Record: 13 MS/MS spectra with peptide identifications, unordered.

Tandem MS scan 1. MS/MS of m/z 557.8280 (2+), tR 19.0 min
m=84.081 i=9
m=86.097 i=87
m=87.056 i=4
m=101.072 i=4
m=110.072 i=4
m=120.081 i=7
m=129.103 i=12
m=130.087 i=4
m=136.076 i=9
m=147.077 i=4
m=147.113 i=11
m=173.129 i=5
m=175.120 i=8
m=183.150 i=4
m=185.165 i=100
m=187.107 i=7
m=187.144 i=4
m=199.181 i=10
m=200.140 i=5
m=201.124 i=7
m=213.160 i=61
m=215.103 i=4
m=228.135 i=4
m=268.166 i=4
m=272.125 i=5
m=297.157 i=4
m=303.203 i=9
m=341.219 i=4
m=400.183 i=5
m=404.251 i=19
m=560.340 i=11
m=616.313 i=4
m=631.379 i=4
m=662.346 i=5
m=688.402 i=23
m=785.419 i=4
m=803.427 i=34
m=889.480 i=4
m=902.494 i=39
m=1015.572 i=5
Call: VLVDGAGVTGVK, probability 99%
Precursor error: +1.9 ppm | Share of listed intensity explained: 84%
Marked peaks:
a2: 185.165
Imm-L/I: 86.097
b2: 213.160
y10: 902.494
y9: 803.427
y8: 688.402
y4: 404.251
y1-H2O: 129.103
y6: 560.340
y1: 147.113
y3: 303.203
Imm-K-NH3: 84.081
internal VD-CO: 187.107
internal VT: 201.124
internal VDG: 272.125
y11: 1015.572
internal VT-CO: 173.129
y7: 631.379
internal VD: 215.103
y1-NH3: 130.087
internal AGV: 228.135
y9-H2O: 785.419

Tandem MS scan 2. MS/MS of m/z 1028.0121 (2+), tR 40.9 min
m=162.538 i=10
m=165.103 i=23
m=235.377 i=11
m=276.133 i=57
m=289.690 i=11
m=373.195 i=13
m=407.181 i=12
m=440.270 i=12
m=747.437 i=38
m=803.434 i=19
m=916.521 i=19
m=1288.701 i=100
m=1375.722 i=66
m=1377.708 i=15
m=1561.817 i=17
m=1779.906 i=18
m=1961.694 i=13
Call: FQMSWSPQFLSVNGLASR, probability 90%
Precursor error: +2.6 ppm | Share of listed intensity explained: 68%
Marked peaks:
y12: 1288.701
y13: 1375.722
b2: 276.133
y9: 916.521
y8: 803.434
y16: 1779.906
y14: 1561.817
b3: 407.181

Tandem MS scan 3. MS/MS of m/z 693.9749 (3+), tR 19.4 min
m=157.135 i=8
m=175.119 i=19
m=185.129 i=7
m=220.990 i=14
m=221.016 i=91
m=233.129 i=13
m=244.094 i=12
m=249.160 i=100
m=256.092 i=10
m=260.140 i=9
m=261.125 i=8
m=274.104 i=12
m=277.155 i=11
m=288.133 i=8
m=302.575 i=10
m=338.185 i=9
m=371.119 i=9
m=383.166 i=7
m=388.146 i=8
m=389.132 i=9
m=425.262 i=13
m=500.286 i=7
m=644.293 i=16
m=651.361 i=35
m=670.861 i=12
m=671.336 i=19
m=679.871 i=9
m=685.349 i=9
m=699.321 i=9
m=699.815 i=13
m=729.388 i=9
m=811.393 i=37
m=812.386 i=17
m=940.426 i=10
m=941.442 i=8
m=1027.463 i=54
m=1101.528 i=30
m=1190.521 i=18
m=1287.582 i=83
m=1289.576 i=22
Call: YIDGTDQPYSEC[Carbamidomethyl]PEHLR, probability 99%
Precursor error: +1.2 ppm | Share of listed intensity explained: 60%
Marked peaks:
a2: 249.160
y10: 1287.582
y8: 1027.463
y6: 811.393
y5: 651.361
y1: 175.119
y9: 1190.521
y10²⁺: 644.293
y3: 425.262
y11-NH3²⁺: 699.815
internal PY-CO: 233.129
internal DQ: 244.094
internal DGT: 274.104
b2: 277.155
internal DGT-H2O: 256.092
y7: 940.426
internal DGTD: 389.132
y11-H2O²⁺: 699.321
internal PY: 261.125

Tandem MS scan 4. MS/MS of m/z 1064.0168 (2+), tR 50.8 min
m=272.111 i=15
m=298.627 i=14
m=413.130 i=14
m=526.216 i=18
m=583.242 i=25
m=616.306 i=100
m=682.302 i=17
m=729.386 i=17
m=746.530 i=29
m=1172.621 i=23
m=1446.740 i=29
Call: [Gln->pyro-Glu]-QDEGLGVC[Carbamidomethyl]IMQALLPASEGR, probability 90%
Precursor error: +2.5 ppm | Share of listed intensity explained: 71%
Marked peaks:
y6: 616.306
b6: 583.242
y11: 1172.621
b5: 526.216
b7: 682.302
y7: 729.386
b4: 413.130

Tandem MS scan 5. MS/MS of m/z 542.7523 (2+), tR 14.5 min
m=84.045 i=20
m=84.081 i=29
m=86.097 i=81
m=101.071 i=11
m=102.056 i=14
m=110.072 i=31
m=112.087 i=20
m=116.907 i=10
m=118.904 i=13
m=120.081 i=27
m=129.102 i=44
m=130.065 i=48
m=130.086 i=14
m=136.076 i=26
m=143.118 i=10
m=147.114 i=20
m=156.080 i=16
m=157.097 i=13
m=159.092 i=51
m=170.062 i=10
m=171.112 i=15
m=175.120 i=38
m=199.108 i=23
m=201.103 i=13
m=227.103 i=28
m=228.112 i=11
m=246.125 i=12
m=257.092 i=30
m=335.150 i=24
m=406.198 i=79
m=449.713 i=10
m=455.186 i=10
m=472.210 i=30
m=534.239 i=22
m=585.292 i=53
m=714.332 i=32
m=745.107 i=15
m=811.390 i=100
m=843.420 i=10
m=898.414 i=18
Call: WSPELHC[Carbamidomethyl]R, probability 99%
Precursor error: -1.8 ppm | Share of listed intensity explained: 65%
Marked peaks:
y6: 811.390
Imm-L/I: 86.097
y6²⁺: 406.198
y4: 585.292
Imm-W: 159.092
y1: 175.120
y5: 714.332
Imm-H: 110.072
y3: 472.210
internal PE: 227.103
y2: 335.150
internal PE-CO: 199.108
parent-NH3²⁺: 534.239
Imm-E-H2O: 84.045
Imm-R-NH3: 112.087
y7: 898.414
Imm-E: 102.056
a2: 246.125
y7²⁺: 449.713
y3-NH3: 455.186

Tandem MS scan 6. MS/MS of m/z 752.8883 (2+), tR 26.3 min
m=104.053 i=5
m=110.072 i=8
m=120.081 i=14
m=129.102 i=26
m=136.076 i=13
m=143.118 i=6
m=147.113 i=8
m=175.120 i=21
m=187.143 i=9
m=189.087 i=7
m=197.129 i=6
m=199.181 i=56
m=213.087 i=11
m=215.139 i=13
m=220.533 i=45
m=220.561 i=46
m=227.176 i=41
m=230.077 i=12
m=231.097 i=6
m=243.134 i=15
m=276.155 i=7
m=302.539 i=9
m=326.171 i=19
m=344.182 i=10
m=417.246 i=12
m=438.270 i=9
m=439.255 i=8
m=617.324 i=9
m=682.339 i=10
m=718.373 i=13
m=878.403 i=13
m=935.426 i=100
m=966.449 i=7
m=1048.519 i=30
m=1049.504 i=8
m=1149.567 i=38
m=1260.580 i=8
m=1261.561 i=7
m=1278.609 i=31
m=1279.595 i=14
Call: ILETLGC[Carbamidomethyl]TAELER, probability 99%
Precursor error: +1.2 ppm | Share of listed intensity explained: 65%
Marked peaks:
y8: 935.426
a2: 199.181
b2: 227.176
y10: 1149.567
y11: 1278.609
y9: 1048.519
y1: 175.120
internal LET-H2O: 326.171
internal LE: 243.134
y6: 718.373
y7: 878.403
internal TL: 215.139
y3: 417.246
internal ET-H2O: 213.087
internal LET: 344.182
internal TL-CO: 187.143
y5: 617.324
b4-H2O: 439.255
y11-H2O: 1260.580
y11-NH3: 1261.561
internal TL-H2O: 197.129
internal ET: 231.097

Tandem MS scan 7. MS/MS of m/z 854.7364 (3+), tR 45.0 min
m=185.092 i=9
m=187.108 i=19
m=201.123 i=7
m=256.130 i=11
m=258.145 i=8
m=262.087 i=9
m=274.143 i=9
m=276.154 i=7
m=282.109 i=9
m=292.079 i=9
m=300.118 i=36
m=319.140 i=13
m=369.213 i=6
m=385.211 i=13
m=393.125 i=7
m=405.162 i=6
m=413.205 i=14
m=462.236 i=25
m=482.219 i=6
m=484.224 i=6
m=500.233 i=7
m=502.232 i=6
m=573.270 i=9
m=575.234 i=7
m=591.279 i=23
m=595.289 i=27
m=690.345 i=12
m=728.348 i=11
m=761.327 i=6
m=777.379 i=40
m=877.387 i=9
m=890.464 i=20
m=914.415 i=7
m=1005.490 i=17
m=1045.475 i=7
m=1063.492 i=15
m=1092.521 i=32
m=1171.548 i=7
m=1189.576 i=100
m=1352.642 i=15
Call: SVSLTC[Carbamidomethyl]MINGFYPSDISVEWEK, probability 99%
Precursor error: +2.2 ppm | Share of listed intensity explained: 89%
Marked peaks:
y10: 1189.576
y6: 777.379
internal PSD: 300.118
y9: 1092.521
y10²⁺: 595.289
y3: 462.236
y4: 591.279
y7: 890.464
b2: 187.108
y8: 1005.490
b10: 1063.492
y11: 1352.642
internal PSDI: 413.205
internal NGF: 319.140
y5: 690.345
b3-H2O: 256.130
internal PSD-H2O: 282.109
y4-H2O: 573.270
internal PS: 185.092
internal C[Carbamidomethyl]M: 292.079
internal TC[Carbamidomethyl]: 262.087
b3: 274.143
y2-H2O: 258.145
b10-H2O: 1045.475
y2: 276.154
internal TC[Carbamidomethyl]M: 393.125
internal SL: 201.123
internal PSDIS: 500.233
internal C[Carbamidomethyl]MI: 405.162
internal SVEW: 502.232
b4-H2O: 369.213
b7-H2O: 761.327

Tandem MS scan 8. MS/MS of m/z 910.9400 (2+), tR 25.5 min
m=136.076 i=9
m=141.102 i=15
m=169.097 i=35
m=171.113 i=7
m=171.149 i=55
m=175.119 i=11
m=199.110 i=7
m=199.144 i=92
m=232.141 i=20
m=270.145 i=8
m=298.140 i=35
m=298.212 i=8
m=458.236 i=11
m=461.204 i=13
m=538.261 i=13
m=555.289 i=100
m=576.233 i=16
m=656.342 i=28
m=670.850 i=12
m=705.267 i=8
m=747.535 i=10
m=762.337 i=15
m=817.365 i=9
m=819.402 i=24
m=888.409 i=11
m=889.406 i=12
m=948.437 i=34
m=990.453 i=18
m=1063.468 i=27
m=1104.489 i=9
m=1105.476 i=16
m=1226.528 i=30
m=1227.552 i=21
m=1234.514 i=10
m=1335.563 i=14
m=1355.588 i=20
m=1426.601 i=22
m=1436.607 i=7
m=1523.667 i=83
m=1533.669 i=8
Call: VVVPAEYDEYTPPEGR, probability 99%
Precursor error: +1.4 ppm | Share of listed intensity explained: 81%
Marked peaks:
y5: 555.289
b2: 199.144
y13: 1523.667
a2: 171.149
internal PAE: 298.140
internal PA: 169.097
y8: 948.437
y10: 1226.528
y6: 656.342
y9: 1063.468
y7: 819.402
y12: 1426.601
y2: 232.141
y11: 1355.588
internal PAEYD: 576.233
internal PA-CO: 141.102
y13²⁺: 762.337
y5-NH3: 538.261
internal PAEY: 461.204
y1: 175.119
y4: 458.236
Imm-Y: 136.076
b3: 298.212
internal TP-CO: 171.113
internal TP: 199.110

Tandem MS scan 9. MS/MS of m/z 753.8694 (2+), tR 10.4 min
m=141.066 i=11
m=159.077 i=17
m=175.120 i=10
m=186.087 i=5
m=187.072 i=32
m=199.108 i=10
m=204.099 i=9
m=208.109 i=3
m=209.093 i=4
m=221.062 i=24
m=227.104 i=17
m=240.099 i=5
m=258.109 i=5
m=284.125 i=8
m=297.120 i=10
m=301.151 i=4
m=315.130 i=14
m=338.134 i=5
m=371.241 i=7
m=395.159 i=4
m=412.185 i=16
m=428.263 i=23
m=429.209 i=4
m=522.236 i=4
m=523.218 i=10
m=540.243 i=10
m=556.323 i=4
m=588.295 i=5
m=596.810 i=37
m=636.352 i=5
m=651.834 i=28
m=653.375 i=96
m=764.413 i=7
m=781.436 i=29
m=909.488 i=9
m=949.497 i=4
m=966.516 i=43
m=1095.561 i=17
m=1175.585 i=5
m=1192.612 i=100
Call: GEQPEGQQPQGPVR, probability 99%
Precursor error: +1.3 ppm | Share of listed intensity explained: 90%
Marked peaks:
y11: 1192.612
y6: 653.375
y9: 966.516
y11²⁺: 596.810
b2: 187.072
y7: 781.436
y12-H2O²⁺: 651.834
y4: 428.263
a2: 159.077
y10: 1095.561
internal PE: 227.104
b4: 412.185
b3: 315.130
internal PE-CO: 199.108
internal PEGQQ: 540.243
b3-H2O: 297.120
b5-H2O: 523.218
y1: 175.120
y8: 909.488
internal PEG: 284.125
y7-NH3: 764.413
y3: 371.241
y11-NH3²⁺: 588.295
y11-NH3: 1175.585
internal EQ: 258.109
internal GQ: 186.087
internal EQ-H2O: 240.099
y6-NH3: 636.352
internal PE-H2O: 209.093
b4-NH3: 395.159
y9-NH3: 949.497
y5: 556.323

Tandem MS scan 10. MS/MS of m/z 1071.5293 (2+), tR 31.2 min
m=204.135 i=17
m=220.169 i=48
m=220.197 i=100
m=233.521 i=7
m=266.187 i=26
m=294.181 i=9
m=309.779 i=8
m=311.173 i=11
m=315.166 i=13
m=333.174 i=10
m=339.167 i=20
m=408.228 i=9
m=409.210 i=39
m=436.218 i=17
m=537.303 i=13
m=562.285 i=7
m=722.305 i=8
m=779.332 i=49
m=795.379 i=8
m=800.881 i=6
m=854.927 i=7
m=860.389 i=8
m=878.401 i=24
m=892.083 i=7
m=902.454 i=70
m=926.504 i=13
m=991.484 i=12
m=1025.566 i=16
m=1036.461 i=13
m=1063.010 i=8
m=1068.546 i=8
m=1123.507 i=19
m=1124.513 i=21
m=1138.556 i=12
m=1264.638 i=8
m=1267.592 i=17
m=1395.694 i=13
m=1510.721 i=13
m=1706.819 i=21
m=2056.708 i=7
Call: [Gln->pyro-Glu]-QNLPPVDKEFIVGC[Carbamidomethyl]TQEGK, probability 99%
Precursor error: -1.1 ppm | Share of listed intensity explained: 57%
Marked peaks:
y16²⁺: 902.454
y7: 779.332
internal PPVD: 409.210
y8: 878.401
y15: 1706.819
b3: 339.167
y2: 204.135
y11: 1267.592
b4: 436.218
y13: 1510.721
y3-H2O: 315.166
y12: 1395.694
internal PPVDK: 537.303
y9: 991.484
y10: 1138.556
a3: 311.173
y3: 333.174
internal PPV: 294.181
parent-NH3²⁺: 1063.010
y6: 722.305
b11: 1264.638
y8-H2O: 860.389
y5: 562.285

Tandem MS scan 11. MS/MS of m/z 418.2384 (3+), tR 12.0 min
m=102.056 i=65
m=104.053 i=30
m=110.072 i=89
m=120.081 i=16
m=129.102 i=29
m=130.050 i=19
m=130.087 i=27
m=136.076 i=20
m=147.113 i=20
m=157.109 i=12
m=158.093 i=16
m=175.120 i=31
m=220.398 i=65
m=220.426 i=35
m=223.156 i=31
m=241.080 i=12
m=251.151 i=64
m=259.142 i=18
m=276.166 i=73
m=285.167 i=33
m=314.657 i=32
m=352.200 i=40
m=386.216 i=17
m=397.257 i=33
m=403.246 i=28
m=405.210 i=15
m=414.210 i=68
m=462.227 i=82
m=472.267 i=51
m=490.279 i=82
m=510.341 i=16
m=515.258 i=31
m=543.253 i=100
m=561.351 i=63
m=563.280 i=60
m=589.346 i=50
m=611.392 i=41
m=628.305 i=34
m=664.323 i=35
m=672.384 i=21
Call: RQEEVTLHLK, probability 99%
Precursor error: -0.1 ppm | Share of listed intensity explained: 38%
Marked peaks:
b4: 543.253
Imm-H: 110.072
b3: 414.210
Imm-E: 102.056
y5: 611.392
internal TLH: 352.200
y3: 397.257
b2: 285.167
a4: 515.258
y1-H2O: 129.102
y1-NH3: 130.087
y1: 147.113
a3: 386.216
y4: 510.341

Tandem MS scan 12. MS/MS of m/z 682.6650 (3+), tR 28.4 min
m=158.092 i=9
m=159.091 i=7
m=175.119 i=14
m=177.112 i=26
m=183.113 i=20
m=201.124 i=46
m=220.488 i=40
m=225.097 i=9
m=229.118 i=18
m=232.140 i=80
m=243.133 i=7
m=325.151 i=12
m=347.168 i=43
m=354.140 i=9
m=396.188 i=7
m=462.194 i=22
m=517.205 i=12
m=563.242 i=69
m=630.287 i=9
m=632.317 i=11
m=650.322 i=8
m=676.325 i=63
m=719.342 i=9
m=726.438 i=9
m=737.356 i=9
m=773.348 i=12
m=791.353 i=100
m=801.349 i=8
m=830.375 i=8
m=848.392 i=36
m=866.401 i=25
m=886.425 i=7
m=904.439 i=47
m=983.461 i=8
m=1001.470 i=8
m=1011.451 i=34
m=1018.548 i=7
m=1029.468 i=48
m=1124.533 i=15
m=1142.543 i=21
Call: EVNAVHSEYIIDLTDDGR, probability 99%
Precursor error: +1.5 ppm | Share of listed intensity explained: 84%
Marked peaks:
y7: 791.353
y2: 232.140
y5: 563.242
y6: 676.325
b9: 1029.468
y8: 904.439
a2: 201.124
y3: 347.168
b8-H2O: 848.392
b9-H2O: 1011.451
b8: 866.401
y4: 462.194
b10: 1142.543
b2: 229.118
b10-H2O: 1124.533
y1: 175.119
internal HSEY: 517.205
y7-H2O: 773.348
b3-H2O: 325.151
b6-H2O: 632.317
y1-NH3: 158.092
internal HS: 225.097
b7-H2O: 719.342
b7: 737.356
internal HSE: 354.140
b6: 650.322
a9: 1001.470
y8-H2O: 886.425

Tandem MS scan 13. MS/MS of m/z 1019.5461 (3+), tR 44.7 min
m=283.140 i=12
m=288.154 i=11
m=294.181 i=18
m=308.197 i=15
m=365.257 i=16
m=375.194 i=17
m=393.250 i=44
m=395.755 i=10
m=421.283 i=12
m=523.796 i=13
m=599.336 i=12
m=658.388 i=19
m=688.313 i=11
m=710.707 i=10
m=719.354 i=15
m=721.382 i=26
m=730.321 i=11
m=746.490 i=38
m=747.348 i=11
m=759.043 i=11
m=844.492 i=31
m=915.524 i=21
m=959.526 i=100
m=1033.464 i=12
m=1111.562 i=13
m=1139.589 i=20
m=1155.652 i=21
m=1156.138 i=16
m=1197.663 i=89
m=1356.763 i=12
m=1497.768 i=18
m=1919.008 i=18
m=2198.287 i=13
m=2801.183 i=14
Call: FWDQGLPPVVPPLIGNEPGQASVALVAER, probability 90%
Precursor error: +1.1 ppm | Share of listed intensity explained: 64%
Marked peaks:
y19²⁺: 959.526
y12: 1197.663
internal PPVV: 393.250
y8: 844.492
y23²⁺: 1155.652
y9: 915.524
b10: 1139.589
y6: 658.388
y15: 1497.768
y5²⁺: 294.181
a6: 719.354
internal LPP: 308.197
internal PGQ: 283.140
y12²⁺: 599.336
internal PPLI: 421.283
b6: 747.348
b6-NH3: 730.321

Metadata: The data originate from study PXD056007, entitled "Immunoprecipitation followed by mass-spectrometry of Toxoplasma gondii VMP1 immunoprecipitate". The sample originates from Toxoplasma gondii RH. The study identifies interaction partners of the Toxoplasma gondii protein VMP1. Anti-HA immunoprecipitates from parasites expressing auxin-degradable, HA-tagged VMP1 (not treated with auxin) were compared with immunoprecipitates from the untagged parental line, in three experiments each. Conditions of this sample: strain: RH TIR1; material: tachyzoites grown in human foreskin fibroblasts; genotype: VMP1 auxin-inducible degron, HA-tagged; treatment: no auxin (IAA); time: 48 h post-infection; extract: anti-HA immunoprecipitate. Proteins were digested with trypsin. Run on Q Exactive HF, fragmented with HCD.